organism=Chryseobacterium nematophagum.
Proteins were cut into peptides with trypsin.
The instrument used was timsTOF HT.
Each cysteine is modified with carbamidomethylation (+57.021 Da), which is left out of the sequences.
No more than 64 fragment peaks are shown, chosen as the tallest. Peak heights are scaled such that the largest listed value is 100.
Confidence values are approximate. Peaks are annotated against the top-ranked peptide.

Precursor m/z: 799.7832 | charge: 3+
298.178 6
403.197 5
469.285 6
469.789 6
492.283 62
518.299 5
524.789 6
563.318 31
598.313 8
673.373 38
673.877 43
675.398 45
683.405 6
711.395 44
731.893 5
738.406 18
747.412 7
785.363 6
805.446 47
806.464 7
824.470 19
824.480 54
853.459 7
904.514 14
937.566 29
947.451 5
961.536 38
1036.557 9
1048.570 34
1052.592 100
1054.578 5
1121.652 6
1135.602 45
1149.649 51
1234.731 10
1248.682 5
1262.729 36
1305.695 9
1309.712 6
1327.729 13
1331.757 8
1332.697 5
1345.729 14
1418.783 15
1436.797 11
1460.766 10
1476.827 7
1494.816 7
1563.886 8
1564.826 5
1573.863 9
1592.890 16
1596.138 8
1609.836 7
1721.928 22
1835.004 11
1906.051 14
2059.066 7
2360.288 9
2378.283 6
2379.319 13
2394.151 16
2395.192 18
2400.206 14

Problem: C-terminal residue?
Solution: Lysine [K].

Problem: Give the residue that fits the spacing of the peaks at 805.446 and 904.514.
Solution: The residue matching the gap of 99.068 is valine (V), residue mass 99.068.

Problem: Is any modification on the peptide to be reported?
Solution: The answer is no.

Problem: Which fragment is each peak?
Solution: 492.28 y4; 563.32 y5 +A; 805.45 y7 +EL; 904.51 y8 +V; 961.54 y9 +G; 1048.57 y10 +S; 524.79 y10(2+); 1135.60 y11 +S; 1248.68 y12 +L; 1345.73 y13 +P; 673.37 y13(2+); 1460.77 y14 +D; 1573.86 y15 +I; 598.31 b5; 711.40 b6 +I; 824.48 b7 +I; 937.57 b8 +I; 469.29 b8(2+); 1052.59 b9 +D; 1149.65 b10 +P; 1262.73 b11 +L; 1436.80 b13 +SS; 747.41 b14(2+) +G; 1592.89 b15 +V; 1721.93 b16 +E; 1835.00 b17 +L; 1906.05 b18 +A; 1327.73 y13-18; 806.46 b7-18; 1331.76 b12-18; 1418.78 b13-18; 738.41 b14-18(2+); 683.41 a6; 1121.65 a10; 1234.73 a11; 298.18 PLS internal; 469.79 b8(2+) M+1; 673.88 y13(2+) M+1

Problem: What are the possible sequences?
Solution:
#1 MNRPVIIIDPLSSGVELAPTFK | 99%

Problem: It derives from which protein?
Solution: ATP-grasp domain-containing protein (D1632_13325, A0A3M7LAP3), residues 1 to 22 (not unique: other genes encoding it, 1).

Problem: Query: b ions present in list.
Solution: b5, b6, b7, b8, b9, b10, b11, b13, b14, b15, b16, b17 and b18.

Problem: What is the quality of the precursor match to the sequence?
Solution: Error in ppm: +5.8 (calculated m/z 799.7785).